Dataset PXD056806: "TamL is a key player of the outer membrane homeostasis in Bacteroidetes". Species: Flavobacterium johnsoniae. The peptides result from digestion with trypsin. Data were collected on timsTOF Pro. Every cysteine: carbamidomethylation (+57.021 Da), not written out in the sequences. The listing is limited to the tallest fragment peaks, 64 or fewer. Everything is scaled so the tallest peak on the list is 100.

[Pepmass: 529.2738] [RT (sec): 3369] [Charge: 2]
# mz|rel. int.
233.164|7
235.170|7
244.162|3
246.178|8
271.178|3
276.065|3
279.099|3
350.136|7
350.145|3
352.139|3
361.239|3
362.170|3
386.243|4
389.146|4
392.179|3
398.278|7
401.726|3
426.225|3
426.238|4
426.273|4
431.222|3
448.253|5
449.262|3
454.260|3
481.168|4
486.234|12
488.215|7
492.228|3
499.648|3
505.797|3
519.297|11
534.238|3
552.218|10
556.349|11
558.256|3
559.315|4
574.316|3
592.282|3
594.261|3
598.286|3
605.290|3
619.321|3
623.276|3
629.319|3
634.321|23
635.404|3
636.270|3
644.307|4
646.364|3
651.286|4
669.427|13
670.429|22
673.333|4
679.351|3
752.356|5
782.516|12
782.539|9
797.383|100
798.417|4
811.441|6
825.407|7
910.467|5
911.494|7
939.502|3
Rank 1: FIYDAMAVK - almost certain
Modifications: none
Monoisotopic mass: 1056.5314 Da
Precursor error: +1.6 ppm
Backbone bonds with an ion: 6 of 8
Measured neutral mass: 1056.533 Da
Order taken from the database: M6-A7, V8-K9
Fragment ions: a2 233.164 | y2 246.178 | int(YDA) 350.136 | int(DAMA) 389.146 | int(IYD) 392.179 | y4 448.253 | y5 519.297 | b5-H2O 592.282 | y6 634.321 | y7 797.383 | y8 910.467